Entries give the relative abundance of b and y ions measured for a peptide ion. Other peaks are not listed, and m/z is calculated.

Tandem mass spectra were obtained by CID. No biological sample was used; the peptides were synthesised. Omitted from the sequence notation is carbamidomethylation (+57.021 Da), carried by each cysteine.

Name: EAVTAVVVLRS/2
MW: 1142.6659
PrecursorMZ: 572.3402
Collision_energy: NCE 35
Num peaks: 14
262.151 3 y2
300.155 1 b3
375.235 3 y3
472.240 4 b5
474.303 6 y4
507.819 1 y10++
519.819 100 b10++
670.377 3 b7
672.440 5 y6
743.477 3 y7
769.445 2 b8
844.525 4 y8
882.529 4 b9
943.594 1 y9

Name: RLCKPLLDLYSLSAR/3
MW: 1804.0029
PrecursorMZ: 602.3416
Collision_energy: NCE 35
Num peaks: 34
175.119 2 y1
246.156 2 y2
270.192 4 b2
279.663 1 b4++
328.189 2 b5++
333.188 13 y3
384.731 13 b6++
405.229 1 y7++
430.223 19 b3
441.273 34 b7++
446.272 20 y4
462.743 3 y8++
498.787 46 b8++
519.285 3 y9++
533.304 75 y5
555.329 41 b9++
558.318 27 b4
575.827 11 y10++
624.353 7 y11++
636.860 20 b10++
655.371 2 b5
680.376 12 b11++
696.367 100 y6
736.918 3 b12++
768.455 8 b6
780.434 4 b13++
809.452 45 y7
815.953 2 b14++
824.958 2 y14++
881.539 4 b7
924.479 40 y8
996.566 4 b8
1037.563 12 y9
1247.699 1 y11

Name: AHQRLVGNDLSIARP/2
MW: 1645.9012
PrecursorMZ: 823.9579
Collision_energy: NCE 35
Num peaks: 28
337.162 1 b3
343.209 1 y3
456.293 2 y4
493.263 4 b4
496.257 2 b9++
543.325 9 y5
596.315 6 b11++
606.347 3 b5
652.857 1 b12++
655.881 2 y12++
656.409 100 y6
688.376 10 b13++
705.415 8 b6
719.910 4 y13++
762.437 6 b7
766.426 63 b14++
771.436 6 y7
788.439 7 y14++
876.480 3 b8
885.479 2 y8
942.500 17 y9
991.507 96 b9
1041.569 8 y10
1104.591 3 b10
1154.653 9 y11
1191.623 2 b11
1304.707 3 b12
1375.744 2 b13

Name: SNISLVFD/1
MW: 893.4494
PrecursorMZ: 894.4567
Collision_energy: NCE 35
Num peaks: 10
281.113 2 y2
315.166 3 b3
380.182 1 y3
402.198 2 b4
493.266 3 y4
515.282 19 b5
580.298 5 y5
614.351 100 b6
693.382 2 y6
761.419 56 b7

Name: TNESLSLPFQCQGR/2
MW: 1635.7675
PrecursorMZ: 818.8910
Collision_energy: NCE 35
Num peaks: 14
345.140 1 b3
520.230 5 y4
545.257 4 b5
632.289 3 b6
648.288 3 y5
711.346 3 y12++
745.373 12 b7
795.357 1 y6
892.409 100 y7
1005.493 13 y8
1092.526 22 y9
1117.552 1 b10
1205.609 3 y10
1292.642 3 y11

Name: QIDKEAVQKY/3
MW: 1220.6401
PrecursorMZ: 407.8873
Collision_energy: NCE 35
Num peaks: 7
182.081 60 y1
269.155 40 y4++
392.714 40 b7++
438.235 100 y3
490.756 80 y8++
520.790 60 b9++
537.303 80 y4

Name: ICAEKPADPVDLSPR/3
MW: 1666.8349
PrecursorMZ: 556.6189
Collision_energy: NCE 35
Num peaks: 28
272.172 1 y2
274.122 13 b2
345.159 2 b3
359.204 7 y3
392.222 25 y7++
443.210 19 b8++
449.735 2 y8++
472.288 15 y4
474.202 4 b4
485.254 3 y9++
491.737 10 b9++
533.780 2 y10++
541.271 22 b10++
587.315 45 y5
597.828 5 y11++
598.784 10 b11++
602.297 2 b5
655.326 4 b12++
662.349 8 y12++
686.383 4 y6
697.867 100 y13++
699.349 13 b6
770.387 2 b7
777.883 15 y14++
783.436 21 y7
885.413 15 b8
982.466 1 b9
1066.553 4 y10

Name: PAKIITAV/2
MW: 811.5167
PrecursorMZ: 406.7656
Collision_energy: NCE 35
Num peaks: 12
118.086 8 y1
169.097 5 b2
189.123 23 y2
290.171 18 y3
297.192 6 b3
312.708 5 b6++
348.226 59 b7++
516.339 5 y5
523.360 37 b5
624.408 42 b6
644.434 16 y6
695.445 100 b7

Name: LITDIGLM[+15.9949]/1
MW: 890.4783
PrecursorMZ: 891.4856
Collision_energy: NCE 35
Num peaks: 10
279.137 4 y2
336.159 12 y3
443.250 32 b4
449.243 26 y4
556.334 42 b5
564.270 14 y5
613.356 50 b6
665.317 39 y6
726.440 100 b7
778.401 2 y7

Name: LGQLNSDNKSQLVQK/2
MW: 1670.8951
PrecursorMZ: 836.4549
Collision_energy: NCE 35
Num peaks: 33
275.171 19 y2
299.171 28 b3
374.240 24 y3
412.255 15 b4
487.324 26 y4
526.298 14 b5
529.267 2 b10++
573.809 4 y10++
593.297 10 b11++
613.330 7 b6
615.382 19 y5
630.831 19 y11++
649.839 15 b12++
687.373 54 y12++
699.373 15 b13++
702.414 67 y6
728.357 34 b7
751.402 27 y13++
763.402 30 b14++
779.913 52 y14++
830.509 3 y7
842.400 6 b8
944.552 83 y8
970.495 27 b9
1057.527 15 b10
1059.579 36 y9
1146.611 72 y10
1185.586 33 b11
1260.654 78 y11
1298.670 46 b12
1373.738 18 y12
1397.738 100 b13
1525.797 10 b14

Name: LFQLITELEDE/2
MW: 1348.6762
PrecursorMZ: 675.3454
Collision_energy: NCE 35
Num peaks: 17
261.160 1 b2
263.087 5 y2
389.218 2 b3
392.130 9 y3
502.302 9 b4
505.214 13 y4
615.386 90 b5
634.257 19 y5
716.434 15 b6
735.304 100 y6
845.477 10 b7
848.388 6 y7
958.561 7 b8
961.472 4 y8
1087.603 15 b9
1089.531 2 y9
1202.630 5 b10

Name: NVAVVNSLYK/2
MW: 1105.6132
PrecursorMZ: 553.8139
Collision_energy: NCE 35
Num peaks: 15
214.119 27 b2
285.156 25 b3
310.176 6 y2
384.224 24 b4
447.258 1 y8++
483.293 7 b5
496.792 2 y9++
510.292 3 y4
597.336 1 b6
624.335 11 y5
723.404 50 y6
797.452 4 b8
822.472 31 y7
893.509 100 y8
960.515 3 b9

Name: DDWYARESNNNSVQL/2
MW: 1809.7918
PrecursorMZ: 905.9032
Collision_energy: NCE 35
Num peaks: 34
260.160 6 y2
359.229 8 y3
417.140 5 b3
446.261 4 y4
468.696 2 b7++
512.212 4 b8++
560.304 5 y5
569.233 2 b9++
580.204 8 b4
616.305 4 y11++
626.255 6 b10++
651.241 13 b5
674.347 9 y6
683.276 5 b11++
697.837 7 y12++
726.792 14 b12++
776.327 28 b13++
788.390 22 y7
790.876 81 y13++
807.342 14 b6
840.356 100 b14++
848.390 11 y14++
875.422 29 y8
936.385 19 b7
1004.464 9 y9
1023.417 15 b8
1137.460 18 b9
1160.565 13 y10
1231.603 13 y11
1251.503 16 b10
1365.545 22 b11
1394.666 5 y12
1452.578 13 b12
1551.646 96 b13